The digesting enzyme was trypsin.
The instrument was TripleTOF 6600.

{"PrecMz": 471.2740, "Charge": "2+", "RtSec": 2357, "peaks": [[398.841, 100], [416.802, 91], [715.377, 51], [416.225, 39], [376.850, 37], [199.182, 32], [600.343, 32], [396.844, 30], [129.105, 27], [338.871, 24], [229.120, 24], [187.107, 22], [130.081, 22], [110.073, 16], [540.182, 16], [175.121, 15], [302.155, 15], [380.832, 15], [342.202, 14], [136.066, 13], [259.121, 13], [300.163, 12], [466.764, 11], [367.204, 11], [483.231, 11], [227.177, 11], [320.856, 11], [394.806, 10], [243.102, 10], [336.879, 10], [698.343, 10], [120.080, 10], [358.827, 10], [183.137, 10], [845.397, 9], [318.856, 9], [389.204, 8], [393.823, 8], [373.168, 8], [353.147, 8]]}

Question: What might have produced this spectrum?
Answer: LIDAIPGSR
Assignment confidence: very strong, 98%

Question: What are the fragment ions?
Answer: y7 715.38, y4 416.23, a2 199.18, y6 600.34, y1 175.12, b3 342.20, b2 227.18, y7-NH3 698.34

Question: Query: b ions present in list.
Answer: b2 and b3.

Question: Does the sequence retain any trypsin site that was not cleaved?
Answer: It has none.